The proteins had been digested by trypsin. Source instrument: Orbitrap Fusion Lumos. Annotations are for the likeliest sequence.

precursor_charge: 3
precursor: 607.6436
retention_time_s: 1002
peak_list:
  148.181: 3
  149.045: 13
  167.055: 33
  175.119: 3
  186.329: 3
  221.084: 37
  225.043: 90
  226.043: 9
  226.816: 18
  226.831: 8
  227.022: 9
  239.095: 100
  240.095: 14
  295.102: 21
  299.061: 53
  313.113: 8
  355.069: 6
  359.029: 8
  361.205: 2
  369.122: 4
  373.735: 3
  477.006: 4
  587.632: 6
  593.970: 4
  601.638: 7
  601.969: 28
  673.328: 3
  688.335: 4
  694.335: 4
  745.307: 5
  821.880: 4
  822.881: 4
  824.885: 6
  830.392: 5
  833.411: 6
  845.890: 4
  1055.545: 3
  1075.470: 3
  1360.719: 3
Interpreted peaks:
| m/z | ion |
|---|---|
| 175.119 | y1 |
| 688.335 | y5 |
| 1075.470 | y8 |
| 694.335 | y10(2+) |
| 373.735 | b3(2+) |
| 601.638 | prec-H2O(3+) |
| 601.969 | prec-NH3(3+) |
Suggested sequence: [TMTpro]-ERREEEEQQQR (fairly confident)
Modifications: a TMTpro tag on the N-terminus; Molecular formula: C66[13C]7H122N24[15N]2O28; Calculated mass: 1819.9097 Da; Mass error: -0.4 ppm; Share of listed intensity explained: 9%; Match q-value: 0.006; Measured neutral mass: 1819.909 Da